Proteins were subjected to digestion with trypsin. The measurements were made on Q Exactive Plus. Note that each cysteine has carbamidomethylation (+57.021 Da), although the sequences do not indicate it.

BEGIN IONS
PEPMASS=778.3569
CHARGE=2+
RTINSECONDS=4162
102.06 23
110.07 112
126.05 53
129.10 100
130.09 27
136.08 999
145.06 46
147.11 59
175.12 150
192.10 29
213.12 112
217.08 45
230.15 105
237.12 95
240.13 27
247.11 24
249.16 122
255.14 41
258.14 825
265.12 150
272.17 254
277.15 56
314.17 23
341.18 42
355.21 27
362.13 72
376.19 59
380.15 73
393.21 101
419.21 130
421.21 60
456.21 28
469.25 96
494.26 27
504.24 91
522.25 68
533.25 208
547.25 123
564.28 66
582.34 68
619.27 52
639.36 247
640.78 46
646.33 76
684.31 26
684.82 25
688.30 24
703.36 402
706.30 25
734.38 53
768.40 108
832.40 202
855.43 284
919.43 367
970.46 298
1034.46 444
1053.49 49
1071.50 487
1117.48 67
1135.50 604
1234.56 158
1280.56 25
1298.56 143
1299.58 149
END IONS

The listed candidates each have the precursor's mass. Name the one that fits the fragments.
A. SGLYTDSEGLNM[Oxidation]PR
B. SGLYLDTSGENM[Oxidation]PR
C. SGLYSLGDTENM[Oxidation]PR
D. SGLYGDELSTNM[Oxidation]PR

Option A. Looking at matched b and y ions, we get 15 for A, 9 for B, 9 for C and 9 for D.

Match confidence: 0.99
Peak identities: 102.06 (imm(E)), 136.08 (imm(Y)), 145.06 (b2), 175.12 (y1), 217.08 (TD internal), 230.15 (a3), 237.12 (YT-CO internal), 240.13 (b3-H2O), 247.11 (YT-H2O internal), 249.16 (LY-CO internal), 255.14 (y2-NH3), 258.14 (b3), 265.12 (YT internal), 272.17 (y2), 277.15 (LY internal), 355.21 (y3-CH4SO), 362.13 (YTD-H2O internal), 380.15 (YTD internal), 393.21 (a4), 419.21 (y3), 421.21 (b4), 469.25 (y4-CH4SO), 494.26 (a5), 504.24 (b5-H2O), 522.25 (b5), 533.25 (y4), 582.34 (y5-CH4SO), 619.27 (b6-H2O), 639.36 (y6-CH4SO), 640.78 (y11-H2O++), 646.33 (y5), 703.36 (y6), 706.30 (b7-H2O), 768.40 (y7-CH4SO), 832.40 (y7), 855.43 (y8-CH4SO), 919.43 (y8), 970.46 (y9-CH4SO), 1034.46 (y9), 1071.50 (y10-CH4SO), 1117.48 (y10-H2O), 1135.50 (y10), 1234.56 (y11-CH4SO), 1280.56 (y11-H2O), 1298.56 (y11)